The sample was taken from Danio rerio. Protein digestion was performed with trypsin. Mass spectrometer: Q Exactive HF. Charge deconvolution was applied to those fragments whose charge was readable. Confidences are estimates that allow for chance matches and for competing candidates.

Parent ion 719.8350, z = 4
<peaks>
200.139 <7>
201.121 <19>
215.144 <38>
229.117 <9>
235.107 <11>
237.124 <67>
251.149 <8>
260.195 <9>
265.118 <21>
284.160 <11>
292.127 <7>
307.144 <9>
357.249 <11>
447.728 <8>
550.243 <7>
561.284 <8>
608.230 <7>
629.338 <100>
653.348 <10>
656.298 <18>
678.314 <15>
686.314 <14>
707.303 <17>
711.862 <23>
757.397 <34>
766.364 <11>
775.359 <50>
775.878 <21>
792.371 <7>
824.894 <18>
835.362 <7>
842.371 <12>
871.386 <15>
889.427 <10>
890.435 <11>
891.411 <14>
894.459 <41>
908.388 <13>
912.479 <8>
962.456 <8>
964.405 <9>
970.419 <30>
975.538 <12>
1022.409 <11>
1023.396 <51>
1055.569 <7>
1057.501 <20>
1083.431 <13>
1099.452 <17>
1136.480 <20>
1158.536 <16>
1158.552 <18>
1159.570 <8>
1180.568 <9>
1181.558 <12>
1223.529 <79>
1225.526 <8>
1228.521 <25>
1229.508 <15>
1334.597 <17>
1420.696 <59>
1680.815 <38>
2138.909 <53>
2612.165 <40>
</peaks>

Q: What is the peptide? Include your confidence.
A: TYYREEQEEVEYVTYHQPQQTR (secure)

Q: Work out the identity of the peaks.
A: 629.338 is y5, 757.397 is y6, 894.459 is y7, 447.728 is y7^2, 1057.501 is y8, 1158.552 is y9, 1420.696 is y11, 775.359 is y12^2, 824.894 is y13^2, 889.427 is y14^2, 2612.165 is y20, 265.118 is b2, 842.371 is b6, 970.419 is b7, 1099.452 is b8, 550.243 is b8^2, 1228.521 is b9, 707.303 is b16^3, 766.364 is y12-H2O^2, 237.124 is a2, 201.121 is internal-VT, 229.117 is internal-EV